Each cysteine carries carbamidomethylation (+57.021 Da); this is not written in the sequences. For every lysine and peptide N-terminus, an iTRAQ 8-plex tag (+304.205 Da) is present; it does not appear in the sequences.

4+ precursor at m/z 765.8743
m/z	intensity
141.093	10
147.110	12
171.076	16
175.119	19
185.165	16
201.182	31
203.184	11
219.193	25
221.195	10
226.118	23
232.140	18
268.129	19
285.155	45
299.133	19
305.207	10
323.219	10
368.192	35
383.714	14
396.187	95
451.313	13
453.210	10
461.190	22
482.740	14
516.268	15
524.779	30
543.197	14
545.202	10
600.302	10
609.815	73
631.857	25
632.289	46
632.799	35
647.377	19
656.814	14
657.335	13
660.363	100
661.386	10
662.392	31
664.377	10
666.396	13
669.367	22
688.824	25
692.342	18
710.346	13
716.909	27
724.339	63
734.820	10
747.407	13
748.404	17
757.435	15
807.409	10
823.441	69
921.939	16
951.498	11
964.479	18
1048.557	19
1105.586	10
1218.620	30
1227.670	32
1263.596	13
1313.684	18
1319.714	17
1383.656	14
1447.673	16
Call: RGEP(+15.99)GM(+15.99)P(+15.99)GEP(+15.99)APP(+15.99)GQP(+15.99)GPQGPP(+15.99)GVAGPR
Chance of being right: 0.35
Interpreted peaks:
y(1) 175.119
int. AGP 226.118
int. PP(+15.99)G 268.129
int. GVAG 285.155
int. P(+15.99)GQ 299.133
y(8)++ 383.714
int. PP(+15.99)GQ 396.187
int. P(+15.99)GPQG 453.210
b(6)++ 482.740
y(11)-NH3++ 516.268
y(11)++ 524.779
y(13)++ 609.815
b(3) 647.377
y(7) 669.367
b(10)++ 688.824
b(11)++ 724.339
y(17)++ 807.409
y(9) 823.441
b(15)++ 921.939
y(10) 951.498
b(6) 964.479
y(11) 1048.557
y(12) 1105.586
y(13) 1218.620
b(9) 1263.596
b(11) 1447.673

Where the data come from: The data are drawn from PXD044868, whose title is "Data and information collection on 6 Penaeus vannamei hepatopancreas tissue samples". Source organism: Penaeus vannamei. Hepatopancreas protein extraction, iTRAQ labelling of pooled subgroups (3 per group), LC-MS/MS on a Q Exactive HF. Conditions of this sample: material: hepatopancreas; treatment: white spot syndrome virus infection; time: 12 h post infection. For digestion, trypsin was used. Instrument for these spectra: Q Exactive HF.